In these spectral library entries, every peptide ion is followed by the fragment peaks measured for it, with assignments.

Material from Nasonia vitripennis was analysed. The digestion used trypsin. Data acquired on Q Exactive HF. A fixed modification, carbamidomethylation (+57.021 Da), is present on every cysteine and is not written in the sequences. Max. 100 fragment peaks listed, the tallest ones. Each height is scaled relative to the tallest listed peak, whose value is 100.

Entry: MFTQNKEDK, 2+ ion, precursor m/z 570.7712
251.1207 (100) [a2],
129.1021 (91) [y1-H2O],
862.4220 (67) [y7],
873.4842 (67),
110.0715 (46),
104.0530 (40) [imm. M],
147.1128 (39) [y1],
175.1189 (34),
84.0813 (31) [imm. K-NH3],
279.1158 (25) [b2],
262.1400 (24) [y2],
561.7601 (21) [p-H2O++],
266.1611 (21),
633.3192 (20) [y5],
130.0866 (20) [y1-NH3],
505.2531 (19) [y8++],
206.1000 (18),
237.1342 (18),
431.7175 (17) [y7++],
761.3824 (16) [y6],
872.4839 (16),
86.0970 (16),
186.1247 (15),
744.3599 (14) [y6-NH3],
496.2489 (14) [y8-H2O++],
562.8130 (14),
120.0813 (14) [imm. F],
492.7212 (13),
383.2049 (13),
1009.4872 (12) [y8],
248.1516 (12),
538.2795 (12),
272.1717 (10),
422.7111 (10) [y7-H2O++],
553.3192 (9),
519.2766 (7) [y4],
166.0608 (7),
332.2294 (6),
431.2488 (6),
737.8888 (6),
302.4587 (6),
864.3998 (6),
1010.5031 (6),
666.3218 (5),
911.4525 (5),
579.2866 (5),
145.0605 (5),
715.3144 (5),
738.3800 (5),
537.9379 (4),
220.1085 (4),
226.1187 (4),
493.2683 (4),
748.3697 (4),
506.2805 (4),
386.7320 (4),
101.0715 (4) [imm. Q],
537.5863 (4),
601.3047 (4),
562.2519 (4) [p-NH3++],
88.9801 (4),
136.0758 (4)
Conf.: 99%

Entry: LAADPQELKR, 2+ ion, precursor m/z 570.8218
770.4506 (100) [y6],
385.7288 (73) [y6++],
185.1283 (62) [b2],
86.0969 (49) [imm. L/I],
157.1332 (43) [a2],
956.5129 (26) [y8],
914.4489 (24),
129.1023 (21),
371.1922 (20) [b4],
147.1125 (17),
478.7597 (17) [y8++],
175.1186 (17) [y1],
885.4763 (16) [y7],
457.7268 (15),
514.2790 (15) [y9++],
200.1385 (14),
136.0754 (13),
120.0808 (12),
258.1084 (11) [internal-QE],
101.0711 (10) [imm. Q],
409.1983 (9),
256.1656 (9) [b3],
443.2412 (8) [y7++],
84.0815 (8) [imm. K-NH3],
562.7756 (7),
478.3017 (7),
680.3341 (7),
110.0712 (7),
535.3214 (7),
130.0861 (7),
84.0450 (6) [imm. E-H2O],
1027.5419 (6) [y9],
183.1123 (6),
673.3953 (6) [y5],
545.3378 (6) [y4],
216.0967 (6),
143.0813 (5) [internal-AA],
145.0602 (5),
240.0975 (5) [internal-QE-H2O],
310.1763 (5),
102.0552 (5) [imm. E],
182.1283 (5),
217.0818 (5),
908.4001 (5),
214.9802 (3),
331.2369 (3),
779.3475 (3),
261.1583 (3),
562.2810 (3),
416.2949 (3) [y3],
210.1234 (3),
611.2499 (3),
228.1336 (2),
355.1595 (2) [internal-PQE],
753.4208 (2) [y6-NH3],
235.1180 (2),
226.1176 (2) [internal-PQ],
372.1884 (2),
187.0719 (2) [internal-AD],
457.2486 (2),
303.2145 (2) [y2],
414.1934 (2),
817.3784 (2),
115.0870 (2) [internal-AA-CO],
244.1657 (2),
159.0760 (2) [internal-AD-CO],
307.0920 (2),
354.6580 (2),
211.1431 (2),
368.2072 (2),
290.0667 (2),
107.7055 (2),
117.0658 (2),
234.1091 (2),
311.6833 (2),
157.1103 (2)
Conf.: 99%

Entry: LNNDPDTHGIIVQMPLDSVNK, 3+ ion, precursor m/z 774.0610
772.4205 (100) [y7],
228.1338 (43) [b2],
903.4598 (32) [y8],
1077.4924 (29) [b10],
906.4630 (24),
1130.5913 (21) [y10],
232.1396 (21),
1190.5813 (21) [b11],
1031.5153 (20) [y9],
1014.5005 (20) [y9-NH3],
1060.4760 (17) [b10-NH3],
932.4868 (16) [y17++],
525.2520 (16),
539.2531 (16) [b10++],
1005.5421 (16),
447.2570 (16) [y4],
386.7112 (15) [y7++],
1289.6440 (15) [b12],
557.3019 (15),
261.1553 (14) [y2],
562.2789 (14) [y5],
1006.5292 (14),
175.1190 (14),
1153.5916 (13),
326.1702 (13) [internal-PLD],
457.2047 (13) [b4],
964.4279 (12) [b9],
1152.6049 (12),
225.0983 (12),
584.2635 (12),
810.3791 (12),
1092.5048 (12),
183.1131 (12),
998.4873 (11),
199.1799 (10),
734.3716 (10),
1091.9852 (10),
621.2947 (10) [internal-PDTHGI],
1274.6051 (10),
1243.6583 (10) [y11],
663.3124 (10),
921.4227 (10),
583.7640 (10),
211.1079 (9) [b2-NH3],
1029.4805 (9),
173.1277 (9),
1030.4683 (9),
1173.5441 (9) [b11-NH3],
905.4554 (8),
768.0498 (8) [p-H2O+++],
595.7897 (6) [b11++],
657.7999 (6),
341.2179 (5) [internal-IVQ],
765.3613 (5),
1015.4830 (5),
1091.5343 (5),
423.1511 (5),
516.7360 (5),
200.1387 (5) [a2],
999.5111 (5),
570.2662 (5),
851.4190 (5),
657.2960 (5),
1047.5094 (5),
961.5064 (5),
645.3219 (5) [b12++],
963.4710 (5),
675.3649 (5) [y6],
643.2968 (5),
215.7667 (5),
991.5055 (5),
688.3275 (4),
878.4211 (4),
948.4296 (4),
1116.5762 (4),
1129.5463 (4),
707.3309 (4),
1127.5370 (4),
819.4269 (4),
938.4258 (4),
1177.5513 (4),
735.3008 (4),
344.1204 (4) [internal-NND],
1104.0303 (4) [y20++],
756.3769 (4),
908.4449 (4),
1176.5525 (4),
545.2635 (4) [y5-NH3],
596.2993 (4),
482.7048 (4) [b9++],
1417.7015 (4) [b13],
698.3289 (4),
1049.4961 (4) [a10],
750.8621 (4),
826.4517 (4) [y15++],
687.3361 (4),
1321.6163 (4),
1548.7422 (4) [b14],
645.8322 (4),
226.1186 (4)
Conf.: 99%

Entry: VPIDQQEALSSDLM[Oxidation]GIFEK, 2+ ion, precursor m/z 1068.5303
698.8247 (100),
1396.6466 (61),
1142.5392 (35) [y10],
423.2231 (31) [y3],
197.1281 (21) [b2],
1326.6588 (18) [y12],
1036.5310 (17) [p-CH4SO++],
1255.6187 (17) [y11],
881.4349 (16) [b8],
1455.7018 (16) [y13],
844.4312 (16),
425.2379 (16) [b4],
1078.5421 (15) [y10-CH4SO],
326.1706 (15) [internal-PID],
1299.5907 (14),
1224.5660 (14),
853.4465 (14) [y7],
650.2988 (14),
593.3318 (14) [y5],
810.3969 (14) [b7],
994.5189 (13) [b9],
681.3564 (13) [b6],
782.3714 (12),
1074.4749 (11),
1055.5082 (11) [y9],
553.3033 (11),
1525.6885 (11),
454.2288 (11) [internal-PIDQ],
959.4508 (11),
1391.6963 (10) [y13-CH4SO],
895.4511 (10),
1018.9975 (10) [y18++],
169.1331 (10) [a2],
653.3409 (10),
1097.4974 (10),
1826.8456 (9) [y16],
711.3272 (9) [internal-PIDQQE],
582.2888 (9) [internal-PIDQQ],
244.0921 (8),
1191.6238 (8) [y11-CH4SO],
1583.7484 (8) [y14],
1262.6639 (8) [y12-CH4SO],
258.1435 (8) [y2-H2O],
1060.5107 (8),
1079.5298 (8),
1283.6106 (8) [b12],
931.4027 (8),
740.3723 (8),
147.1124 (7) [y1],
818.3196 (7),
276.1549 (7) [y2],
987.4976 (7) [y18-CH4SO++ M+1],
377.2195 (7),
1762.8706 (7),
1711.8220 (7) [y15],
1379.6208 (7),
272.1716 (7),
1059.5203 (6) [p-H2O++],
310.2119 (6) [b3],
183.1486 (6),
835.3461 (6),
1020.5151 (6),
811.4102 (6),
1490.6937 (6),
673.3700 (6),
442.2661 (6),
991.5177 (6),
690.3087 (5),
1032.4672 (5),
473.2492 (5),
948.4259 (5),
1031.4532 (5),
1485.7850 (5),
359.2022 (5),
1713.8263 (5) [b16],
932.4189 (5),
642.2806 (5),
442.1562 (5),
1694.7976 (5) [y15-NH3],
1731.8555 (5),
569.3737 (5),
1380.6469 (5),
292.1291 (5),
789.4445 (5) [y7-CH4SO],
685.3105 (4),
968.4781 (4) [y8],
1566.7435 (4) [y14-NH3],
1489.7018 (4),
230.0760 (4),
211.1436 (4),
274.1180 (4),
1284.6302 (4),
405.2104 (4) [y3-H2O],
1600.7529 (4) [b15],
986.9952 (4) [y18-CH4SO++],
607.2391 (4),
1378.6499 (4),
1618.7783 (4),
817.3432 (4),
1527.7087 (4)
Conf.: 99%